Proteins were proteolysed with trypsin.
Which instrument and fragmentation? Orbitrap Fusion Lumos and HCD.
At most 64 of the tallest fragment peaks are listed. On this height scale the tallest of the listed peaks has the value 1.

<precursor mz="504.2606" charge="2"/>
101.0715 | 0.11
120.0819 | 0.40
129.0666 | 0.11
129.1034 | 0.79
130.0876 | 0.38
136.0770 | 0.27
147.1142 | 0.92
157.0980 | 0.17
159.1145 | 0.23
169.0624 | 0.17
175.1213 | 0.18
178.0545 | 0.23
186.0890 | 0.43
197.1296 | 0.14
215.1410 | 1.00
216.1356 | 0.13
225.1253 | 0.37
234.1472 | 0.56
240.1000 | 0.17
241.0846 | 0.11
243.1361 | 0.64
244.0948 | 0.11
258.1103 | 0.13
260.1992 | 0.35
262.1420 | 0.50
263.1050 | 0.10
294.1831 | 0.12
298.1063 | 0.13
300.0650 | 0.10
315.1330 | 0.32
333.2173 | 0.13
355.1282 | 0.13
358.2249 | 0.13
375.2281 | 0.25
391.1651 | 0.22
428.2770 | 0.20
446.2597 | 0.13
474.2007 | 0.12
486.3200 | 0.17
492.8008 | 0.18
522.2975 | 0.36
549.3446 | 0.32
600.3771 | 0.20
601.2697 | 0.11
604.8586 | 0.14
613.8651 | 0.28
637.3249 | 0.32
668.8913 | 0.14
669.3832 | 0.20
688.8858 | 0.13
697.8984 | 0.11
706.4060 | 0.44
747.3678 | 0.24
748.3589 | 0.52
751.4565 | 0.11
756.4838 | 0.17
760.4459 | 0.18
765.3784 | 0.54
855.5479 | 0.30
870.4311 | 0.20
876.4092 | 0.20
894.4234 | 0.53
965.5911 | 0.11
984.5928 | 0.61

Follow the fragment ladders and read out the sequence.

Precursor (2+) at m/z 504.2606: neutral mass 1006.507 Da.

Here is the y series, read from the C-terminus and starting from water plus a proton (19.018):
y1 147.1142: +128.0964 = K
y2 262.1420: +115.0278 = D
y3 375.2281: +113.0861 = L/I
y4 522.2975: +147.0694 = F
y5 637.3249: +115.0274 = D
y6 765.3784: +128.0535 = Q
y7 894.4234: +129.0450 = E
Gap from the last y ion to MH+: 113.09 = L/I

Peptide match LEQDFIDK; calc. mass 1006.497 Da. Note that the steps do not separate L from I.

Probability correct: 0.99
Fragment annotation: 101.0715 (immonium Q), 120.0819 (immonium F), 129.1034 (y1-H2O), 130.0876 (y1-NH3), 147.1142 (y1), 215.1410 (a2), 225.1253 (b2-H2O), 240.1000 (int. EQ-H2O), 243.1361 (b2), 244.0948 (int. QD), 258.1103 (int. EQ), 262.1420 (y2), 263.1050 (int. DF), 375.2281 (y3), 391.1651 (int. QDF), 522.2975 (y4), 637.3249 (y5), 747.3678 (y6-H2O), 748.3589 (y6-NH3), 765.3784 (y6), 876.4092 (y7-H2O), 894.4234 (y7)
Apparently also in the isolation window: VGQEIEVRPGIVSK (3+, m/z 504.30): 157.0980 (b2), 234.1472 (y2), 333.2173 (y3), 600.3771 (y6), 756.4838 (y7), 855.5479 (y8), 984.5928 (y9)